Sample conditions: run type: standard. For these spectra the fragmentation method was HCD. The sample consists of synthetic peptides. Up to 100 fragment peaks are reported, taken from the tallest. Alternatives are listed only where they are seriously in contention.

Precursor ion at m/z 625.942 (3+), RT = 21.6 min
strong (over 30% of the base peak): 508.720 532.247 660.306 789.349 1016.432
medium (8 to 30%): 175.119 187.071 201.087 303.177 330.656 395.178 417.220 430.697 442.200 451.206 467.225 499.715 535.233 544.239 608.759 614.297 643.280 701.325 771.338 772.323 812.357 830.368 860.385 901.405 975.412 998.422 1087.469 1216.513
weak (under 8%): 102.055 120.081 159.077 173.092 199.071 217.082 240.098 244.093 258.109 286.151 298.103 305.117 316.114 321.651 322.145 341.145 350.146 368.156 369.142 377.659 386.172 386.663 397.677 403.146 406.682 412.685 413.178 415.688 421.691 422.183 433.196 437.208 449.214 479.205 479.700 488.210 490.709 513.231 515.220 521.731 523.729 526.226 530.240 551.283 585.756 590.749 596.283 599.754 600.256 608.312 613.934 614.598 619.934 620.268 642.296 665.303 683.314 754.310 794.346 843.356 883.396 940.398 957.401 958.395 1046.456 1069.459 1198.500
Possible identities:
#1 ETHVFSEADAEQDNQR (0.99)
Modified residues: none; Monoisotopic mass: 1874.8031 Da; Share of listed intensity explained: 92%; Backbone bonds with an ion: 13 of 15; Observed mass: 1874.804 Da; Order taken from the database: E1-H3
Assignments:
a1+ 102.055
F immonium 120.081
internal-AD-CO 159.077
internal-EA-CO 173.092
y1+ 175.119
internal-AD 187.071
internal-SE-H2O 199.071
internal-EA 201.087
internal-SE 217.082
internal-EQ-H2O 240.098
internal-QD 244.093
internal-EQ 258.109
y2-NH3+ 286.151
internal-EAD-H2O 298.103
y2+ 303.177
internal-EAD 316.114
y5-H2O++ 321.651
y5-NH3++ 322.145
y5++ 330.656
b3-H2O+ 350.146
b3+ 368.156
y6-H2O++ 386.172
y6-NH3++ 386.663
y6++ 395.178
internal-SEAD 403.146
b7-H2O++ 406.682
b7++ 415.688
y3+ 417.220
y7-H2O++ 421.691
y7-NH3++ 422.183
y7++ 430.697
b8-H2O++ 442.200
b4-H2O+ 449.214
b8++ 451.206
b4+ 467.225
y8-H2O++ 479.205
y8-NH3++ 479.700
y8++ 488.210
b9-H2O++ 499.715
b9++ 508.720
y4-NH3+ 515.220
y9++ 523.729
y4+ 532.247
b10-H2O++ 535.233
b10++ 544.239
b5-H2O+ 596.283
b11-H2O++ 599.754
b11-H2O++ isotope 600.256
b11++ 608.759
b5+ 614.297
parent-H2O+++ 619.934
parent-NH3+++ 620.268
y5-H2O+ 642.296
y5-NH3+ 643.280
y5+ 660.306
b6-H2O+ 683.314
b6+ 701.325
y6-H2O+ 771.338
y6-NH3+ 772.323
y6+ 789.349
b7-H2O+ 812.357
b7+ 830.368
y7-NH3+ 843.356
y7+ 860.385
b8-H2O+ 883.396
b8+ 901.405
y8-H2O+ 957.401
y8-NH3+ 958.395
y8+ 975.412
b9-H2O+ 998.422
b9+ 1016.432
y9+ 1046.456
b10-H2O+ 1069.459
b10+ 1087.469
b11-H2O+ 1198.500
b11+ 1216.513